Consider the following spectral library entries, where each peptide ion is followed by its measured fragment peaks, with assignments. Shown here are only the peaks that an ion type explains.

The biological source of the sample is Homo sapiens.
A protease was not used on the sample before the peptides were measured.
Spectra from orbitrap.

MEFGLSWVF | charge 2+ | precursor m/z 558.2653
465.179/6[b4] 408.159/5[b3] 405.212/3[int(FGLS)] 387.203/6[int(LSW)] 334.140/6[int(EFG)] 318.182/4[int(FGL)] 265.155/5[y2] 261.091/19[b2] 258.145/4[int(GLS)] 240.135/4[int(GLS-18)]
233.096/9[a2] 166.086/53[y1] 159.092/42[imm(W)] 120.081/100[imm(F)]
Confidence: 0.99

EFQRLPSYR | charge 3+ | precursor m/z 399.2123
1066.582/14[y8] 919.510/40[y7] 902.484/22[y7-17] 791.451/27[y6] 774.425/3[y6-17] 656.349/4[b5-18] 635.352/14[y5] 561.279/3[b4] 543.267/85[b4-18] 522.267/100[y4]
505.239/13[y4-17] 504.257/8[y4-18] 451.255/3[y7-18^2] 432.235/2[int(FQR)] 425.214/39[y3] 408.188/4[y3-17] 387.166/20[b3-18] 338.182/10[y2] 321.155/7[y2-17] 285.167/10[int(QR)]
276.135/6[int(FQ)] 259.108/15[b2-18] 251.103/4[int(SY)] 223.108/12[int(SY-28)] 175.119/29[y1] 157.108/4[y1-18] 136.076/17[imm(Y)] 120.081/53[imm(F)] 112.087/23[imm(R-17)]
Confidence: 0.99

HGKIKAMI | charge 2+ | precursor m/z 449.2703
897.533/100[prec] 766.439/53[b7] 760.478/3[y7] 635.401/17[b6] 617.385/23[b6-18] 564.362/3[b5] 462.276/3[y4] 440.267/3[prec-18^2] 436.267/3[b4] 418.256/3[b4-18]
408.271/2[a4] 323.183/2[b3] 305.174/2[b3-18] 282.685/3[b5^2] 263.143/9[y2] 203.085/3[int(AM)] 195.088/10[b2] 186.124/3[int(GK)] 175.091/6[int(AM-28)] 132.102/5[y1]
110.072/50[imm(H)] 104.054/22[imm(M)] 86.097/22[imm(L/I)] 84.082/8[imm(K-17)]
Confidence: 0.99

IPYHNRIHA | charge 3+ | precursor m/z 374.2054
1007.520/11[y8] 910.463/51[y7] 893.443/3[y7-17] 781.410/12[b6] 753.417/7[a6] 747.400/100[y6] 730.378/19[y6-17] 668.326/16[int(PYHNR)] 610.342/57[y5] 593.316/10[y5-17]
571.274/8[int(YHNR)] 521.294/6[int(HNRI)] 496.300/5[y4] 408.210/6[int(HNR)] 301.130/12[int(YH)] 273.135/5[int(YH-28)] 261.124/4[int(PY)] 233.129/30[int(PY-28)] 227.114/19[y2] 136.076/45[imm(Y)]
110.071/74[imm(H)]
Confidence: 0.99